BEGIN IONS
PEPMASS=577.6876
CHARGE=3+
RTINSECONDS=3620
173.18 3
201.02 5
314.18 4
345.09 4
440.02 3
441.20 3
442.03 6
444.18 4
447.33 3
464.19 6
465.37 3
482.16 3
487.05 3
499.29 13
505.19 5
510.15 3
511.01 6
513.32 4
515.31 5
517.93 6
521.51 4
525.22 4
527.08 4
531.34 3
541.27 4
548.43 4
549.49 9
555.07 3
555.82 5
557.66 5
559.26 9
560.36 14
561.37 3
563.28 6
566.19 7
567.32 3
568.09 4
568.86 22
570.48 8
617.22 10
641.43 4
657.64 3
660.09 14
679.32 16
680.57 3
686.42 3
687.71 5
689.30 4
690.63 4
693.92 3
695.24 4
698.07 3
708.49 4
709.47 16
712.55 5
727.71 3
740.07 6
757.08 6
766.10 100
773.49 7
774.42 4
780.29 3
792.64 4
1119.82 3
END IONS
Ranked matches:
- TVLVSKPITITGINFK (0.90)
Elemental formula: C81H139N19O22 | Theoretical neutral mass: 1730.0342 Da | Error: +3.9 ppm | Share of listed intensity explained: 44% | Bond coverage: 5 of 15 | Measured neutral mass: 1730.041 Da | Order taken from the database: T1-V2, S5-I8, T9-I10, T11-K16
Assigned peaks: 173.18 a2+, 201.02 b2+, 314.18 b3+, 447.33 y8++, 527.08 b10++, 560.36 y5-H2O+, 568.86 b11-NH3++ or b11-H2O++, 660.09 y12++, 679.32 y6+, 709.47 y13++, 766.10 y14++

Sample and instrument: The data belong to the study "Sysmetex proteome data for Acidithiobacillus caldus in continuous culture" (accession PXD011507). This sample is of Acidithiobacillus caldus origin. Sample details: strain: DSM 8584; genome: GCF_000175575.2; setting: axenic continuous culture, 38 °C; medium: Mackintosh basal salt medium with 5 mM potassium tetrathionate, pH 2.0. Proteolysis was carried out with trypsin. Precursors were fragmented using CID; instrument: LTQ Orbitrap Elite. Fragment m/z values are accurate only to about 0.5.